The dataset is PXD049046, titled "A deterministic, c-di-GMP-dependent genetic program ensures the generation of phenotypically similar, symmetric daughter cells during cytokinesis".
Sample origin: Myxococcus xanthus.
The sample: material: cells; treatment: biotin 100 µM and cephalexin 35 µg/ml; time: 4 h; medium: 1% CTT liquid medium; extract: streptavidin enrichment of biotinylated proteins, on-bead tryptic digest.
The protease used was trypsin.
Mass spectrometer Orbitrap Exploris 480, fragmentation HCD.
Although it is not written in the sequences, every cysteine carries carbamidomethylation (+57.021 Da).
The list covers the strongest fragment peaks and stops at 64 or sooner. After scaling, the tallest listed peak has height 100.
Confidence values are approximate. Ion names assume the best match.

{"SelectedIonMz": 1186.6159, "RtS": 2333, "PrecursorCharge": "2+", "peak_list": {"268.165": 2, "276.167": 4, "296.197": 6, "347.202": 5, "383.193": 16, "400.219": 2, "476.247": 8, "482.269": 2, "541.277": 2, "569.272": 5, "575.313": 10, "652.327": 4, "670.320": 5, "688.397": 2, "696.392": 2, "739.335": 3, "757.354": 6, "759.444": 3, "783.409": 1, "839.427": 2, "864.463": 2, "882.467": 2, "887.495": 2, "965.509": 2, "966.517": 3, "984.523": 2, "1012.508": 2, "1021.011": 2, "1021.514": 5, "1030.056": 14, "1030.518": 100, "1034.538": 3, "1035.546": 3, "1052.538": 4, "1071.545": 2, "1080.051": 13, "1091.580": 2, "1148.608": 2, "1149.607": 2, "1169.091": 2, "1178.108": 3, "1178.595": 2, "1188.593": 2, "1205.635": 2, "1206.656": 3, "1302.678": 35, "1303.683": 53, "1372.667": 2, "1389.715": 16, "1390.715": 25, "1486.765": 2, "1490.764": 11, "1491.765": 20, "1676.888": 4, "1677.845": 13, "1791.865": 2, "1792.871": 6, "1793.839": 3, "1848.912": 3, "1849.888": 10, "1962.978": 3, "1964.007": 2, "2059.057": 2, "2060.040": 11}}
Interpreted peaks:
276.167 → y2+ +TR
347.202 → y3+ +A
476.247 → y4+ +E
575.313 → y5+ +V
688.397 → y6+ +I
759.444 → y7+ +A
887.495 → y8+ +Q
1091.580 → y10+ +GF
1148.608 → y11+ +G
1205.635 → y12+ +G
1302.678 → y13+ +P
1389.715 → y14+ +S
1490.764 → y15+ +T
1791.865 → y17+ +DW
1848.912 → y18+ +G
2059.057 → y20+ +PL
696.392 → b7+
882.467 → b8+ +W
1188.593 → y12-NH3+
1372.667 → y14-NH3+
1021.011 → y20-H2O++
1021.514 → y20-NH3++
296.197 → b3-H2O+
864.463 → b8-H2O+
965.509 → b9-H2O+
1052.538 → b10-H2O+
1149.607 → b11-H2O+
1178.108 → precursor-NH3++
268.165 → internal-PLG
383.193 → internal-PLGD
569.272 → internal-PLGDW
670.320 → internal-PLGDWT
1303.683 → y13+ M+1
1390.715 → y14+ M+1
Rank 1: LTVPLGDWTSPGGGFQAIVEATR
Posterior probability: 99%
Modified residues: none
Molecular formula: C107H166N28O33
Precursor error: +0.0 ppm
Bonds covered: 17 of 22
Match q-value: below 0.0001
Species: Myxococcus xanthus
Precursor neutral mass: 2371.217 Da